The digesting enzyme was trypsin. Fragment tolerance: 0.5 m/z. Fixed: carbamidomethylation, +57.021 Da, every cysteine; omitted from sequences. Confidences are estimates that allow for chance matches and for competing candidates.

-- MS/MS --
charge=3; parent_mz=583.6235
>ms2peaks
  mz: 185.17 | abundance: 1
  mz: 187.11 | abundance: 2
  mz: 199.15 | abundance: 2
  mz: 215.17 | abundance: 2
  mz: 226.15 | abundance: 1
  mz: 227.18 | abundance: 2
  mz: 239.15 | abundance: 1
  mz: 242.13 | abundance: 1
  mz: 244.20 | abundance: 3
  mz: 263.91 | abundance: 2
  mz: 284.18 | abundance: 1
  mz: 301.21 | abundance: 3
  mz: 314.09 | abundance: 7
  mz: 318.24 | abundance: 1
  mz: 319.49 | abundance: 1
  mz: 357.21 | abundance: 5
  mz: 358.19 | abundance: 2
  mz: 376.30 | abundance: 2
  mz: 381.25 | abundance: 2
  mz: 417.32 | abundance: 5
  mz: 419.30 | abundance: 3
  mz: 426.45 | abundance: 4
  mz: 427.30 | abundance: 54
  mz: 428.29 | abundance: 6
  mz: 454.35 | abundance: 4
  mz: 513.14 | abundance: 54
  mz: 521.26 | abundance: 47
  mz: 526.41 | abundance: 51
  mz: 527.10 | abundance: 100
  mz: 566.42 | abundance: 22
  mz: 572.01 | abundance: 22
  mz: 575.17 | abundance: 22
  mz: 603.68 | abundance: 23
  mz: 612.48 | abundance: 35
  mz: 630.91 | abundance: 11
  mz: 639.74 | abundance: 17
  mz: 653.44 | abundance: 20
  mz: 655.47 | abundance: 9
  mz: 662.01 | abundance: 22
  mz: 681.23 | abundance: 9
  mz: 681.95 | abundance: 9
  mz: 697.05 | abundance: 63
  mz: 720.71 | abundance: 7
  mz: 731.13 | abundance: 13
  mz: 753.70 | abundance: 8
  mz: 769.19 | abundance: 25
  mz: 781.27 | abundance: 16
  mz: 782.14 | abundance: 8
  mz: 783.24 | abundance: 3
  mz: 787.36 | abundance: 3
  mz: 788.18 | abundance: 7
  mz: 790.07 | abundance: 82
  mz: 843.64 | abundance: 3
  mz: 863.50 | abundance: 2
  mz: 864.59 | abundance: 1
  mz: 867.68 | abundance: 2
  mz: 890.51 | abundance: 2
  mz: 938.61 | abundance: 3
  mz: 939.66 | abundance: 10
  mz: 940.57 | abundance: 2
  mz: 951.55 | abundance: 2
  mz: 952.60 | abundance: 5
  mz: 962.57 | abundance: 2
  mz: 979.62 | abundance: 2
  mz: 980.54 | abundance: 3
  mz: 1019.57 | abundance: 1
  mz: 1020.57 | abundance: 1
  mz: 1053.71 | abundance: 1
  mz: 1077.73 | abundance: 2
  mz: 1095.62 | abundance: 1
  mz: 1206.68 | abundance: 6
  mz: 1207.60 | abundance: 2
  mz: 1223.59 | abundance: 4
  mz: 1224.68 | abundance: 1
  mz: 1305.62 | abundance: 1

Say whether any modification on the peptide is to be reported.
Yes. What should be reported: a heavy SILAC label on K7 and a heavy SILAC label on R14.

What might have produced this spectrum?
GLWNEDK[+8.0142]ENEVIER[+10.0083]
Match probability: 0.99

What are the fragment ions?
314.09 [y2], 357.21 [b3], 417.32 [b7-H2O²⁺], 426.45 [b7²⁺], 427.30 [y3], 428.29 [y3 13C], 454.35 [b4-NH3], 526.41 [y4], 527.10 [y12³⁺], 566.42 [y9-H2O²⁺], 575.17 [y9²⁺], 603.68 [b10-H2O²⁺ or b10-NH3²⁺], 612.48 [b10²⁺], 630.91 [y10-H2O²⁺], 639.74 [y10²⁺], 655.47 [y5], 662.01 [b11²⁺], 697.05 [y11²⁺], 769.19 [y6], 781.27 [y12-H2O²⁺ or y12-NH3²⁺], 790.07 [y12²⁺], 980.54 [b8], 1223.59 [b10], 1224.68 [b10 13C]

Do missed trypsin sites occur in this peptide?
Zero missed sites.

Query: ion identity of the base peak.
Ion y12³⁺ is the peak at m/z 527.10: the last 12 residues (WNEDKENEVIER), charge 3+.

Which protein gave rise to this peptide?
Pyruvate dehydrogenase E1 component subunit alpha (pdhA, P60089), residues 309 to 322.

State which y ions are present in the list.
y2, y3, y4, y5, y6, y9, y10, y11 and y12.